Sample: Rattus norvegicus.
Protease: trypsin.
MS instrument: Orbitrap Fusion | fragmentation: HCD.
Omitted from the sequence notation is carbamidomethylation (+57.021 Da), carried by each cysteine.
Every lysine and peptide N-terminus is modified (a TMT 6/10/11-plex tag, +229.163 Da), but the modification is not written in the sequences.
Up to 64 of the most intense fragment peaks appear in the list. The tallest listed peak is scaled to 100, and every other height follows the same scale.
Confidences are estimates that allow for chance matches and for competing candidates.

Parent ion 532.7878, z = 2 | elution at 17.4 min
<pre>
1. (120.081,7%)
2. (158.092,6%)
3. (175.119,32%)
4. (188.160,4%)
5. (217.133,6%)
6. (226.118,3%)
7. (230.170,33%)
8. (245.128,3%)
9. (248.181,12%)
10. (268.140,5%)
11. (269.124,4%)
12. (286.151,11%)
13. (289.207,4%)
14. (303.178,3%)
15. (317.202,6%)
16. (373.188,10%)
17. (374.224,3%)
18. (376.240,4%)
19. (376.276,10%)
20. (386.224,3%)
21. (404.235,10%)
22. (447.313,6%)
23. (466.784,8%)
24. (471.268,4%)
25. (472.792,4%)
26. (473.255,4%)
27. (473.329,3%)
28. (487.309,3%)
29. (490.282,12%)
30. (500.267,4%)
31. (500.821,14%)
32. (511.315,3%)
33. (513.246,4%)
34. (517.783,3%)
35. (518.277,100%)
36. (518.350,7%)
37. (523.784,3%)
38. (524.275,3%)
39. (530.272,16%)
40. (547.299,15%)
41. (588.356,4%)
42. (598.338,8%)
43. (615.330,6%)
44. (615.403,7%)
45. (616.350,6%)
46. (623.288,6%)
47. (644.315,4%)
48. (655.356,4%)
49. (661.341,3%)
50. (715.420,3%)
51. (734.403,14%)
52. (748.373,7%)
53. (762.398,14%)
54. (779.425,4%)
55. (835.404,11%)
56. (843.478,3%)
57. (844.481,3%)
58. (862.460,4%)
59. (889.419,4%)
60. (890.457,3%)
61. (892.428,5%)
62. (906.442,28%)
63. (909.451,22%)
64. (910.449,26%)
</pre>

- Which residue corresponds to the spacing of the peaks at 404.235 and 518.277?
  gap=114.042; residue=asparagine (N); residue mass=114.043

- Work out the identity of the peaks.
  175.119 (y1 +R) | 303.178 (y2 +Q) | 547.299 (y4 +PF) | 661.341 (y5 +N) | 748.373 (y6 +S) | 317.202 (b1 +S) | 404.235 (b2 +S) | 518.277 (b3 +N) | 615.330 (b4 +P) | 762.398 (b5 +F) | 890.457 (b6 +Q) | 158.092 (y1-NH3) | 286.151 (y2-NH3) | 530.272 (y4-NH3) | 644.315 (y5-NH3) | 386.224 (b2-H2O) | 500.267 (b3-H2O) | 289.207 (a1) | 376.240 (a2) | 490.282 (a3) | 734.403 (a5) | 862.460 (a6) | 523.784 (prec-H2O^2+) | 524.275 (prec-NH3^2+) | 217.133 (PF-CO internal) | 245.128 (PF internal) | 373.188 (PFQ internal) | 120.081 (Imm-F) | 230.170 (cleaved tag)

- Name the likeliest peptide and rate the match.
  {"SSNPFQR": "99%"}